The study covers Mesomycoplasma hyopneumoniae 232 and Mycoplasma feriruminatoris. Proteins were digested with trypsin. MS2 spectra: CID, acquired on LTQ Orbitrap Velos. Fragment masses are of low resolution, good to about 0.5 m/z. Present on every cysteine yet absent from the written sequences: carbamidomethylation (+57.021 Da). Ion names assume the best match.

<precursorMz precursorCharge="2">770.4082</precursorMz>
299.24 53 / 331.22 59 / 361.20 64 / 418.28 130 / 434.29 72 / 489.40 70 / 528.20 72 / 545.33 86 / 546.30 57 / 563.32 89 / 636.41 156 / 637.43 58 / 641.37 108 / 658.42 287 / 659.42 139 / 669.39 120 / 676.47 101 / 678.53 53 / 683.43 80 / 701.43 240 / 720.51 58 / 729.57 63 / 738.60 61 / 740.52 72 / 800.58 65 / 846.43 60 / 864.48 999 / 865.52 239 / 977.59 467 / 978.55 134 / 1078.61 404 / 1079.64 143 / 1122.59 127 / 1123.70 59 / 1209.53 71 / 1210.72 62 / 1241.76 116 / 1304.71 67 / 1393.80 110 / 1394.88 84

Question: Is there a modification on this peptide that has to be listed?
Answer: Yes - oxidation on M9.

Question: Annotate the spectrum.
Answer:
mz,ion
331.22,y3 +LAK
418.28,y4 +S
636.41,y6 +M[Oxidation]A
864.48,y8 +VE
977.59,y9 +I
1078.61,y10 +T
1241.76,y11 +Y
678.53,y12^2 +N
299.24,b3 +ALN
563.32,b5 +YT
676.47,b6 +I
1122.59,b10
1209.53,b11 +S
1393.80,b13 +LA
846.43,y8-18
669.39,y12-18^2
545.33,b5-18
658.42,b6-18
1304.71,b12-18
434.29,a4
637.43,y6 M+1
865.52,y8 M+1
978.55,y9 M+1
1079.64,y10 M+1
1123.70,b10 M+1
1210.72,b11 M+1
1394.88,b13 M+1

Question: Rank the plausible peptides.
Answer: ALNYTIVEM[Oxidation]ASLAK - 0.99

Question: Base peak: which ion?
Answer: The ion observed at m/z 864.48 is y8. It represents the last 8 residues (VEMASLAK), charge 1+.

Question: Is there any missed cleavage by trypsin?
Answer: None were missed.